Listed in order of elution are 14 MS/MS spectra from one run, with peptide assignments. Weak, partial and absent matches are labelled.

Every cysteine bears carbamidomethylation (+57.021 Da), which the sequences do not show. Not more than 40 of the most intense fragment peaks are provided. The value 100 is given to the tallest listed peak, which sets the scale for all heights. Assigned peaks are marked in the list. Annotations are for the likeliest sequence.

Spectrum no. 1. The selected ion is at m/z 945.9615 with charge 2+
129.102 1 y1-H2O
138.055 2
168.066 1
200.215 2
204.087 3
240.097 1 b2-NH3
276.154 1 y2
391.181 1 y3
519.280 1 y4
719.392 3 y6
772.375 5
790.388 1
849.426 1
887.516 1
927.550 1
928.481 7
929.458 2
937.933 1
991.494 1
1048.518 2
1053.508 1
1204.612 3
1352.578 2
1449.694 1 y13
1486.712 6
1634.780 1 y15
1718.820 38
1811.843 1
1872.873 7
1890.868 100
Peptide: QQGQSSSQNQVSLKDEK
ID confidence: 0.90
Competing matches: none
Modified residues: none
Share of listed intensity explained: 6%

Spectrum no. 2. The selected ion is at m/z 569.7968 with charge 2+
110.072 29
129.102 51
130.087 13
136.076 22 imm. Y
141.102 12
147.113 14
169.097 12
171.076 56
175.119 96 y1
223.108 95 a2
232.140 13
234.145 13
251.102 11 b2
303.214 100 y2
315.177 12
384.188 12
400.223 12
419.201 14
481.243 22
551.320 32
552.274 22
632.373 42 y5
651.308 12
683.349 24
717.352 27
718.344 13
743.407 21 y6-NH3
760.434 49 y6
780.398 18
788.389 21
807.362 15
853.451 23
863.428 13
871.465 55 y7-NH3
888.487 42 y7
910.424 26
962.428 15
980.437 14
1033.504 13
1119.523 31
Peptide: SYQQTIDKR
ID confidence: 0.99
Competing matches: none
Modified residues: none
Share of listed intensity explained: 47%

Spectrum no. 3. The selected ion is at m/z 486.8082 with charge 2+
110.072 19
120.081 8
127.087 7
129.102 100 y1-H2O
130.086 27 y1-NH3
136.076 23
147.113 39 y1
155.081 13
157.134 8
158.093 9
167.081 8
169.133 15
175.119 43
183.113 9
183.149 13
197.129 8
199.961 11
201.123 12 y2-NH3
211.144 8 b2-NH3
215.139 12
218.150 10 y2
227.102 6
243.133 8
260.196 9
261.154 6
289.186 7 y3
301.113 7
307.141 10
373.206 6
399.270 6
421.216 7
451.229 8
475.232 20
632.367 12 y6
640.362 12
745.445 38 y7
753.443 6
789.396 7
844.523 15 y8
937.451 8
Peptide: KVLTIEAAK
ID confidence: 0.99
Competing matches: none
Modified residues: none
Share of listed intensity explained: 44%

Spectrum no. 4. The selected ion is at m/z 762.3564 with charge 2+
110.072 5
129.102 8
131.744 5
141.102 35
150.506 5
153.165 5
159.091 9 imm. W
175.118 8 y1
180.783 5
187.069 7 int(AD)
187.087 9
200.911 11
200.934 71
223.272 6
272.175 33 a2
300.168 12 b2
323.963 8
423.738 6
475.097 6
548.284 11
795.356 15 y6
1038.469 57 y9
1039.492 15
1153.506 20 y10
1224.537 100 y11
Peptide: LWADSGVQQCFGR
ID confidence: 0.90
Competing matches: none
Modified residues: only the fixed ones
Share of listed intensity explained: 55%

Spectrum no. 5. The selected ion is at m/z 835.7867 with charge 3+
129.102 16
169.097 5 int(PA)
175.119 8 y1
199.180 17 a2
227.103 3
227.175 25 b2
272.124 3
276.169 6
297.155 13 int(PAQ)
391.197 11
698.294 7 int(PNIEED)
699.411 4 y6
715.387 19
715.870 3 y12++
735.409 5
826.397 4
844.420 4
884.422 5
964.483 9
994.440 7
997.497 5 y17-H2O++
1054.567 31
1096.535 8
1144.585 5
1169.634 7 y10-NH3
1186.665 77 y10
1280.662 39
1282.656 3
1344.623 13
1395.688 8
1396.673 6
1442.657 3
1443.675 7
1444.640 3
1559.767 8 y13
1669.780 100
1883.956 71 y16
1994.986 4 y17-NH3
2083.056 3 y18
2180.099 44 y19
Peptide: ILVPAQPNIEEDPAYRPLSINR
ID confidence: 0.90
Competing matches: none
Modified residues: none
Share of listed intensity explained: 49%
Probably co-isolated: FKDPEPLEPWSGIR (2+, m/z 835.93): b2 276.169, b3 391.197, y6 715.387, y9 1054.567, y11 1280.662, y12 1395.688

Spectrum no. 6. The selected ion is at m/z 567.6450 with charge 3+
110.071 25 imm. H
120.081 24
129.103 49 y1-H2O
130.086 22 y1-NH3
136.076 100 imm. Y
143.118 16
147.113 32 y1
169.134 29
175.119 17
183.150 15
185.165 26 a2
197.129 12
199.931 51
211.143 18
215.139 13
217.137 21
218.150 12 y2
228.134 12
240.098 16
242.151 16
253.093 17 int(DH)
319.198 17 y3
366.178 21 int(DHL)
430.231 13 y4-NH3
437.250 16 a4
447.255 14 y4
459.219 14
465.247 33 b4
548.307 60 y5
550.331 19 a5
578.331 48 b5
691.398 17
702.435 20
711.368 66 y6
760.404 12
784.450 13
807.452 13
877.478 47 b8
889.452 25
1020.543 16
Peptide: LVDHLLEGLYTQTAK
ID confidence: 0.99
Competing matches: none
Modified residues: none
Share of listed intensity explained: 62%

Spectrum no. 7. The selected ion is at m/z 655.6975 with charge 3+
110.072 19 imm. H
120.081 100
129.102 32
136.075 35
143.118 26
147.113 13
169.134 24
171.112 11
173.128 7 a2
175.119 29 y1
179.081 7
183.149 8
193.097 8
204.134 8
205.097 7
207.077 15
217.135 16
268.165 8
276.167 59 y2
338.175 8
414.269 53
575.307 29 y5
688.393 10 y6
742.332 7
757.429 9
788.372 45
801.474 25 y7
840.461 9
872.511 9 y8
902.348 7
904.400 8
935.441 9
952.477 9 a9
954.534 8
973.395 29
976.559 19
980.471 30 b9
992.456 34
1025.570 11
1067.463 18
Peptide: ISEITHANNIALIIADTR
ID confidence: 0.90
Competing matches: none
Modified residues: none
Share of listed intensity explained: 28%

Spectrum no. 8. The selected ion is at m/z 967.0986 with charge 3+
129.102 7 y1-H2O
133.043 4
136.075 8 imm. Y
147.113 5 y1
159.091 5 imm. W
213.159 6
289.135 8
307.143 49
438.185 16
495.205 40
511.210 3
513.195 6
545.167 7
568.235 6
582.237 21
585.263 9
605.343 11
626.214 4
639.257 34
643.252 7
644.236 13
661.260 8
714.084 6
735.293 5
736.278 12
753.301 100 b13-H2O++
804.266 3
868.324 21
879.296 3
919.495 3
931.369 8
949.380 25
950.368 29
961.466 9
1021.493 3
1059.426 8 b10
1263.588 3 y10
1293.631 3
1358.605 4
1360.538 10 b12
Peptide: IRDGGDDSQDWDYLLEEEETKEEK
ID confidence: 0.60
Competing matches: none

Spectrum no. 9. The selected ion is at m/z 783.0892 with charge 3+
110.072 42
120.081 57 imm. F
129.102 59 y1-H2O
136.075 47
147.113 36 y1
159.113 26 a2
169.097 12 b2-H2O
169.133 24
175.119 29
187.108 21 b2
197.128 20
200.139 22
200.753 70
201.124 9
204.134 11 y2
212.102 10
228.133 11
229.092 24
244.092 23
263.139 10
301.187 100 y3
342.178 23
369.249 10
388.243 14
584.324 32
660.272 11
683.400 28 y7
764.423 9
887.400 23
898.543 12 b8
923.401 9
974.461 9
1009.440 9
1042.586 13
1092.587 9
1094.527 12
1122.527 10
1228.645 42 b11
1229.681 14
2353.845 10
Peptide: SVVLRPFVTNDFMTGTPAIPGK
ID confidence: 0.90
Competing matches: none
Modified residues: none
Share of listed intensity explained: 42%

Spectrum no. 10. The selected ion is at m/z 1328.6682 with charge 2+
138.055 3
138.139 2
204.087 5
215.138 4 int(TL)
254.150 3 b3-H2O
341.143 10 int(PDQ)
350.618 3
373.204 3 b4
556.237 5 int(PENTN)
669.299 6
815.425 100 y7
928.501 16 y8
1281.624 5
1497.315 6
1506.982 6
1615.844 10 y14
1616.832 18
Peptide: GTLTPDQGAEAPVFCALLPENTNIK
ID confidence: 0.60
Competing matches: none

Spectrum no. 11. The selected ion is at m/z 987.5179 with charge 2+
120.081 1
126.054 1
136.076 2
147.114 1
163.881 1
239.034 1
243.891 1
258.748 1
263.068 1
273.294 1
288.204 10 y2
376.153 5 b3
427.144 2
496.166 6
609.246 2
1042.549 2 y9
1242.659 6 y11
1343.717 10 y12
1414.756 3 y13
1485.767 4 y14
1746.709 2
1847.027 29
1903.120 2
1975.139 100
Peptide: IDM[+15.9949]LAATSILQQQAADIR
ID confidence: 0.90
Competing matches: none
Modified residues: oxidation on M3
Share of listed intensity explained: 21%

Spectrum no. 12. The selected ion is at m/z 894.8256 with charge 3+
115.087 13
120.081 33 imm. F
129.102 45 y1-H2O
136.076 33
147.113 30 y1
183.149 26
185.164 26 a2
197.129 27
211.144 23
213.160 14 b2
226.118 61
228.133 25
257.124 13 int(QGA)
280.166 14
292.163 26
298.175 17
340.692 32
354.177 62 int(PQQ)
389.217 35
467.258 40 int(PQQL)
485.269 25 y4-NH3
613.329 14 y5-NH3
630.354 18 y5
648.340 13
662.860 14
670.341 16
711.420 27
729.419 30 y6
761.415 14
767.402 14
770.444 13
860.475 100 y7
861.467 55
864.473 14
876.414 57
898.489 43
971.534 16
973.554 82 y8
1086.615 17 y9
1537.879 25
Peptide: IVLQGLQGADFTPQQLIMVQQQVK
ID confidence: 0.90
Competing matches: none
Modified residues: none
Share of listed intensity explained: 46%

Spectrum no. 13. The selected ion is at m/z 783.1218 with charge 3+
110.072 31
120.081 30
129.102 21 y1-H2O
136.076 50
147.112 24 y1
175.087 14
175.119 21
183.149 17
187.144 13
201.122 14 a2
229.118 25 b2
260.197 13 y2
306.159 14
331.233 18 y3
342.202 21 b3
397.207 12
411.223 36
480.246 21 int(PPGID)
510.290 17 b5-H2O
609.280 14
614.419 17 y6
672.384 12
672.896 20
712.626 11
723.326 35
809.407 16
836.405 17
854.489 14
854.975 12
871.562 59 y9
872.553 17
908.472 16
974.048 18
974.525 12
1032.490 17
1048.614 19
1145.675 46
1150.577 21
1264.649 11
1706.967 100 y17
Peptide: IDIVSLPPGIDENIGSLGLIALK
ID confidence: 0.90
Competing matches: none
Modified residues: none
Share of listed intensity explained: 38%

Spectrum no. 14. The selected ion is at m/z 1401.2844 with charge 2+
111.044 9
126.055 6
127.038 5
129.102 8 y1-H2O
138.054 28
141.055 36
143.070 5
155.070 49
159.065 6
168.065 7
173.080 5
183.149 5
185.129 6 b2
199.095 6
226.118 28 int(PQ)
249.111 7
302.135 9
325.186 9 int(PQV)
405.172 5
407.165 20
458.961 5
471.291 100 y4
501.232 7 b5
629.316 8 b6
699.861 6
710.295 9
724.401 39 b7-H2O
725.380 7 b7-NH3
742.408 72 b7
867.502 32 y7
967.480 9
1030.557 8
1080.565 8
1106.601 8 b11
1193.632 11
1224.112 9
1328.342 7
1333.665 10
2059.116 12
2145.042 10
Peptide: IANSDKLPPGLPENVYILPWIPQVK
ID confidence: 0.90
Competing matches: none
Modified residues: none
Share of listed intensity explained: 51%

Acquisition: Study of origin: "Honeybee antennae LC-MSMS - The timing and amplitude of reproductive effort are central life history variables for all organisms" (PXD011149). Sample species: Apis mellifera. Proteins were digested with trypsin. MS/MS acquired on Q Exactive.